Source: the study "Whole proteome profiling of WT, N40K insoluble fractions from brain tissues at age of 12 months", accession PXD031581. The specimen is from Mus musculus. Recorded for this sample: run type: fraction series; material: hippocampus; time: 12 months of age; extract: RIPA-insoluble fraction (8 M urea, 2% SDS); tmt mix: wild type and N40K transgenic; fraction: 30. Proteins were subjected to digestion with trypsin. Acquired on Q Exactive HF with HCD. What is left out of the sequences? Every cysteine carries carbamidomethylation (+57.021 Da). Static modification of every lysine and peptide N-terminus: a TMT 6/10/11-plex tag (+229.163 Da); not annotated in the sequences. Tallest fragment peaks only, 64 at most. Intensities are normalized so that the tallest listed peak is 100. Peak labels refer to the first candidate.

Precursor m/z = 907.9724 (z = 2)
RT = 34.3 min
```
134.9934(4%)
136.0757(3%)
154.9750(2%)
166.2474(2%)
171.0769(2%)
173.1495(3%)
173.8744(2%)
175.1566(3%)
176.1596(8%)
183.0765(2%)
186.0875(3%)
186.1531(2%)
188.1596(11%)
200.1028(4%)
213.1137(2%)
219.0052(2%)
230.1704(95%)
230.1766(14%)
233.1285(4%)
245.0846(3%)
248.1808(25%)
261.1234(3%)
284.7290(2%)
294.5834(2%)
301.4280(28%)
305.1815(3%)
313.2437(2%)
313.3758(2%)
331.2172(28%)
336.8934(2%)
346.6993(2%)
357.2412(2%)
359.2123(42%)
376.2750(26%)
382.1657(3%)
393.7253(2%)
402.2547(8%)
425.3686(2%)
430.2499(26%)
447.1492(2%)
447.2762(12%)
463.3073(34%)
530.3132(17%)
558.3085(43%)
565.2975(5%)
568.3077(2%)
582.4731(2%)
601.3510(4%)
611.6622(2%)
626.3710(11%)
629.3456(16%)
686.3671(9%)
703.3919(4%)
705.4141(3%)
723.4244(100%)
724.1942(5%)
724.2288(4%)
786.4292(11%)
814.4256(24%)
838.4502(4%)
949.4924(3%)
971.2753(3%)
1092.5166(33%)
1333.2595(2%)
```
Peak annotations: imm(Y) = 136.08; int(GQ) = 186.09; int(AQ) = 200.10; cleaved tag = 230.17; int(PY-CO) = 233.13; int(PY) = 261.12; a1+ = 331.22; b1+ = 359.21; y1+ = 376.28; a2+ = 402.25; b2+ = 430.25; y2+ = 463.31; a3+ = 530.31; b3+ = 558.31; a4+ = 601.35; y3+ = 626.37; b4+ = 629.35; b5+ = 686.37; y4-H2O+ = 705.41; y4+ = 723.42; a6+ = 786.43; b6+ = 814.43; y5+ = 838.45; b8+ = 1092.52
Assignment: EAQAGQYDPYSK, confident, 99%
Modified residues: only the fixed ones; Elemental formula: C75[13C]8H125N17[15N]2O26; Mass error: +2.8 ppm; Backbone bonds with an ion: 11 of 11; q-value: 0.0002; Taxon: Mus musculus